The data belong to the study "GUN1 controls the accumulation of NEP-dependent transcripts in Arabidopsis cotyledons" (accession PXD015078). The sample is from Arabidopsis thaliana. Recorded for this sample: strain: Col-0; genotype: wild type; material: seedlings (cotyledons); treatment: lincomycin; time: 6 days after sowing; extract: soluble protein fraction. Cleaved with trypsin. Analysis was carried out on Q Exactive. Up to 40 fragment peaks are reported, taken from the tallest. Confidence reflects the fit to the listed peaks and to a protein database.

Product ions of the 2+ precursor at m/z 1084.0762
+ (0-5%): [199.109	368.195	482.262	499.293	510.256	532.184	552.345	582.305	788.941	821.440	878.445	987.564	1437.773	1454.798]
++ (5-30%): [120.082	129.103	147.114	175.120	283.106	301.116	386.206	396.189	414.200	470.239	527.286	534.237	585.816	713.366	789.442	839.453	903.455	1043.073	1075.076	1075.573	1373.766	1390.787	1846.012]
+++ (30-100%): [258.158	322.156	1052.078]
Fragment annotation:
mz,ion
175.120,y1 +R
322.156,y2 +M(ox)
534.237,y4 +PD
903.455,y7 +NVR
1454.798,y12
301.116,b3 +EGN
414.200,b4 +L
527.286,b5 +I
713.366,b6 +W
1846.012,b16
258.158,y2-CH4SO
470.239,y4-CH4SO
839.453,y7-CH4SO
1390.787,y12-CH4SO
1437.773,y12-NH3
283.106,b3-H2O
396.189,b4-H2O
510.256,b5-NH3
386.206,a4
499.293,a5
1052.078,p-CH4SO 2+
1075.076,p-H2O 2+
1075.573,p-NH3 2+
552.345,internal-PLLLD
Putative IDs:
- EGNLIWPLLLDNVRPDM(ox)R [fairly confident, 90%]
PTMs: oxidation on M17
Molecular formula: C96H155N27O28S
Calculated monoisotopic mass: 2166.1256 Da
Precursor mass error: +5.7 ppm
Matched intensity: 79%
Cleavages seen: 8 of 17
Precursor neutral mass: 2166.138 Da
Residues the ladder does not order: E1-N3, P7-D11, N12-R14, P15-D16